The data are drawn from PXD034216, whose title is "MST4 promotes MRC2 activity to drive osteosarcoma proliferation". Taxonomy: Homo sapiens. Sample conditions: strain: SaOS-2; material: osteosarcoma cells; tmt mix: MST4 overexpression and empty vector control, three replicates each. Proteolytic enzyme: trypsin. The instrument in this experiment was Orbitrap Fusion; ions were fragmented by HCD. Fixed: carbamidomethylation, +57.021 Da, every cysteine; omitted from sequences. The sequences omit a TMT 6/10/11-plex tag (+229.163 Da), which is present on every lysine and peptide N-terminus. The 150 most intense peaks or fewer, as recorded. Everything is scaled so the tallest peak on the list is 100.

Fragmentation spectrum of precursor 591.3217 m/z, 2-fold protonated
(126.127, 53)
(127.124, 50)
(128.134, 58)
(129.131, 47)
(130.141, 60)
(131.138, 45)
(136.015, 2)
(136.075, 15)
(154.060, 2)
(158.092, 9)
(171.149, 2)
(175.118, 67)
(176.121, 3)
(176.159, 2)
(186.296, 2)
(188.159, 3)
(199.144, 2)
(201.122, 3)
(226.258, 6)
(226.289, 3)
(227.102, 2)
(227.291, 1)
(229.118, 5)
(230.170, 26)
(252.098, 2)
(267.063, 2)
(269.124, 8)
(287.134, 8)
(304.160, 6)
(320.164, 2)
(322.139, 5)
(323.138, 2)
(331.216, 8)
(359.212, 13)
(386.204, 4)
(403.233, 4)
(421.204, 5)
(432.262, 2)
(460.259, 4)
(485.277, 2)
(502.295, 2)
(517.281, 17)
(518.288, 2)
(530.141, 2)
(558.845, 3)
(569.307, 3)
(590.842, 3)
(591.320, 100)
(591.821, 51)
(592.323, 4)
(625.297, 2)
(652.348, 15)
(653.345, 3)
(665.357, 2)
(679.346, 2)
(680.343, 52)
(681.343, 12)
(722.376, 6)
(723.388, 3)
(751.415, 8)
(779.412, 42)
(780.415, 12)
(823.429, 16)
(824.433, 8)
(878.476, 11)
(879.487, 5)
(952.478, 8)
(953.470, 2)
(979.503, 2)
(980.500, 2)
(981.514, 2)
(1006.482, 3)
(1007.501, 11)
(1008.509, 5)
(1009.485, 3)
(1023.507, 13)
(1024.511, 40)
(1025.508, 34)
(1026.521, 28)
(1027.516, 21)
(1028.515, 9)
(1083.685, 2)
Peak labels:
y1	175.118
y2	304.160
y3	403.233
y4	502.295
y5	665.357
y6	722.376
y7	823.429
b1	359.212
b2	460.259
b3	517.281
b4	680.343
b5	779.412
b6	878.476
y1-NH3	158.092
y2-NH3	287.134
y3-NH3	386.204
a1	331.216
a2	432.262
a4	652.348
a5	751.415
p²⁺	591.320
int(VV-CO)	171.149
int(VV)	199.144
int(VE-CO)	201.122
int(VE)	229.118
int(TGY)	322.139
int(TGYV)	421.204
Y immonium	136.075
whole tag	230.170
tag reporter	126.127
tag reporter	127.124
tag reporter	128.134
tag reporter	129.131
tag reporter	130.141
tag reporter	131.138
y1+i	176.121
b3+i	518.288
p²⁺+i	591.821
p²⁺+2i	592.323
b4+i	681.343
b5+i	780.415
y7+i	824.433
b6+i	879.487
Matches:
1. ETGYVVER, 0.99
Chemical formula: C49[13C]4H85N12[15N]O17
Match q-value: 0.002
Source protein: Bcl-2-associated transcription factor 1 (BCLAF1, Q9NYF8)
Neutral mass: 1180.629 Da
Stretches of unproven order: none